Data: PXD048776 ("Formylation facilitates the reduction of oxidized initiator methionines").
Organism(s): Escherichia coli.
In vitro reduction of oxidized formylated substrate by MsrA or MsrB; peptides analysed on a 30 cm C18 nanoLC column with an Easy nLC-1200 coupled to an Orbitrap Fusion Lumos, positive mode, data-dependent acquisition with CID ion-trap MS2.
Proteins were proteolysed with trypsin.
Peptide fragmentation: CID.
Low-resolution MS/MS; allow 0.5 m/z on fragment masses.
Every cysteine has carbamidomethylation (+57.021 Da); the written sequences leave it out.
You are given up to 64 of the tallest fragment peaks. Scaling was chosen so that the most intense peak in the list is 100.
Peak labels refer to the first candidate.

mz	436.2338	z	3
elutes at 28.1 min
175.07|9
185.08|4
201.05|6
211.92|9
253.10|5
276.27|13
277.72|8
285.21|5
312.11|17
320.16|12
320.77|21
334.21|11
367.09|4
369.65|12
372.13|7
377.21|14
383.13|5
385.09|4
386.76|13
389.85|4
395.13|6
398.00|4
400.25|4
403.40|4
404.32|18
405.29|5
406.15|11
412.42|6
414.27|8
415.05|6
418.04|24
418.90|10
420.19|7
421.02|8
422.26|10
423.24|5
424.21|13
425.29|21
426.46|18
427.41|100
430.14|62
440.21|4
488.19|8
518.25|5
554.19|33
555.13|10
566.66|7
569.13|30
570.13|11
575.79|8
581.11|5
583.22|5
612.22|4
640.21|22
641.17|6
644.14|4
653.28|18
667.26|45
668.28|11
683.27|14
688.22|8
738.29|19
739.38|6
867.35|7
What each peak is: 175.07 = y1, 312.11 = y2, 440.21 = y3, 569.13 = y4, 640.21 = y5, 320.77 = y5(2+), 377.21 = y6(2+), 554.19 = b4, 277.72 = b4(2+), 667.26 = b5, 334.21 = b5(2+), 738.29 = b6, 369.65 = b6(2+), 867.35 = b7, 566.66 = b9(2+), 425.29 = b7-H2O(2+) or b3, 430.14 = parent-H2O(3+), 555.13 = b4 isotope, 570.13 = y4 isotope, 641.17 = y5 isotope, 668.28 = b5 isotope, 739.38 = b6 isotope
Possible sequences: {"[Delta:H(2)C(2)]-LREEIAEQHR": "60%", "another sequence or form": "40%"}